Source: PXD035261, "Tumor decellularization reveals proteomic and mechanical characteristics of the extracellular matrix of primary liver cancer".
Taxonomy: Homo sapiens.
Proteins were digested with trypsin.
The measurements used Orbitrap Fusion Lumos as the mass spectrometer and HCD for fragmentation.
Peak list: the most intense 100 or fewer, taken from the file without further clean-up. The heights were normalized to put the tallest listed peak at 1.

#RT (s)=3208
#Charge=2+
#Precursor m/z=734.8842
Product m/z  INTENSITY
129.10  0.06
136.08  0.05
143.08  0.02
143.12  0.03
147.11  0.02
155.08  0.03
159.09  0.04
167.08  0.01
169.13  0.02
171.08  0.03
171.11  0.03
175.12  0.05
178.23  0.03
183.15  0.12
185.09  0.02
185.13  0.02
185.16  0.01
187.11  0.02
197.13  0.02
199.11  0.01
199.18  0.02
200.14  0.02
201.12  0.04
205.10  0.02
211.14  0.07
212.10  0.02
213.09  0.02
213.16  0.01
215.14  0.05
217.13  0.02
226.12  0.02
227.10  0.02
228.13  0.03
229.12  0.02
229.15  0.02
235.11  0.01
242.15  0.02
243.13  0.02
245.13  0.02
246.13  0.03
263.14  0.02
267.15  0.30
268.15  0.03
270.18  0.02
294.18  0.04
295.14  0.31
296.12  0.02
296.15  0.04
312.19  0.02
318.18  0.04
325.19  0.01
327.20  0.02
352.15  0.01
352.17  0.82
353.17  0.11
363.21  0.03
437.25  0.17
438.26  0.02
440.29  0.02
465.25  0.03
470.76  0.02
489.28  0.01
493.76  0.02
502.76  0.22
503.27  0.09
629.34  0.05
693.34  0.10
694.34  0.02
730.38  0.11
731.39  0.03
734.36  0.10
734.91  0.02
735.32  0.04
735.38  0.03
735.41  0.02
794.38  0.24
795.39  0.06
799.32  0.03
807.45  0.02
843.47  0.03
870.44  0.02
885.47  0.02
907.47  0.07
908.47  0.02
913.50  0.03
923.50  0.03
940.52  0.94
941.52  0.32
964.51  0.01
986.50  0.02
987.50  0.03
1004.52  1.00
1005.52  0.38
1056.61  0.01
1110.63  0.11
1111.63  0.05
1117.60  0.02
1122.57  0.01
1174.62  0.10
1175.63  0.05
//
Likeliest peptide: FFGLPITGM(+15.99)LNSR (high)
PTMs: oxidation on M9 | Calculated mass: 1467.7544 Da | Precursor error: -0.4 ppm | Explained intensity: 84% | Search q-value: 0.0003 | From protein: Matrilysin (MMP7, P09237) | Position in protein: 65-77 | Measured neutral mass: 1467.754 Da
Fragment ions: 1004.52 -> y9, 940.52 -> y9-CH4SO, 352.17 -> b3, 1005.52 -> y9 13C, 941.52 -> y9-CH4SO 13C, 295.14 -> b2, 267.15 -> a2, 794.38 -> y7, 502.76 -> y9^2+, 437.25 -> a4, 183.15 -> int(LP-CO), 353.17 -> b3 13C, 730.38 -> y7-CH4SO, 1110.63 -> y11-CH4SO, 1174.62 -> y11, 693.34 -> y6, 503.27 -> y9^2+ 13C, 211.14 -> int(LP), 907.47 -> y8, 795.39 -> y7 13C, 1111.63 -> y11-CH4SO 13C, 1175.63 -> y11 13C, 629.34 -> y6-CH4SO, 175.12 -> y1, 215.14 -> int(IT), 318.18 -> int(FGL), 296.15 -> b2 13C, 294.18 -> int(PIT-H2O), 143.12 -> int(GL-CO), 987.50 -> y9-NH3, 465.25 -> b4, 843.47 -> y8-CH4SO, 731.39 -> y7-CH4SO 13C, 171.11 -> int(GL), 268.15 -> a2 13C, 228.13 -> int(LN), 312.19 -> int(PIT), 200.14 -> int(LN-CO), 470.76 -> y9-CH4SO^2+, 197.13 -> int(IT-H2O), 908.47 -> y8 13C, 438.26 -> a4 13C, 694.34 -> y6 13C, 986.50 -> y9-H2O, 205.10 -> int(FG), 493.76 -> y9-H2O^2+, 1117.60 -> y10, 489.28 -> y4